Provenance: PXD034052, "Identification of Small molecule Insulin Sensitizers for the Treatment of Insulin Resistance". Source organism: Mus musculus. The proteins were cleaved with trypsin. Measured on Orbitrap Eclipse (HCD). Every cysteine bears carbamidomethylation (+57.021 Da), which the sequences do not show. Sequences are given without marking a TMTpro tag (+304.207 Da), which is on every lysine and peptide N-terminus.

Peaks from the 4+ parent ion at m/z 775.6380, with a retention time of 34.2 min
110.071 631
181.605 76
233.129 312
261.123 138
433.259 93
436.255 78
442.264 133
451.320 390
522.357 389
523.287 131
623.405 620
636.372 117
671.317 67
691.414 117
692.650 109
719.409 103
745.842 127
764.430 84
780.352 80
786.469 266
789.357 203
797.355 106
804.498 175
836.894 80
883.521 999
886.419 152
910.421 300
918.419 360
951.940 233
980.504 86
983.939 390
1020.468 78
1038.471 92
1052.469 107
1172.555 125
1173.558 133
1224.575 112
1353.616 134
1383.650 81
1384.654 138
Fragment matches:
110.071 → immonium H
233.129 → PY-28 internal
261.123 → PY internal
433.259 → y5-18(2+)
436.255 → b1
442.264 → y5(2+)
451.320 → y1
522.357 → y2
523.287 → b2
623.405 → y3
636.372 → b3
745.842 → b10(2+)
764.430 → b4
780.352 → b11-18(2+)
786.469 → y4
789.357 → b11(2+)
836.894 → b12-18(2+)
883.521 → y5
910.421 → b13(2+)
980.504 → b6
983.939 → b14(2+)
1052.469 → b15(2+)
1224.575 → b8
1353.616 → b9
Shortlist:
1) MSLQTDEDEHSIEM(+15.99)HLPYTAK [confident, 99%]
Modifications: oxidation on M14; Molecular formula: C121[13C]14H213N29[15N]4O45S2; Theoretical neutral mass: 3098.5186 Da; Intensity explained: 74%; Protein: Protein MEMO1 (Memo1, Q91VH6); Neutral mass: 3098.523 Da; Order not shown by the fragments: T5-D6, E7-D8, I12-E13
Likely interfering peptide: CLLIHPNPESALNEEAGR [z=3] - b3 691.414, b4 804.498, y11 1172.555, y13 1383.650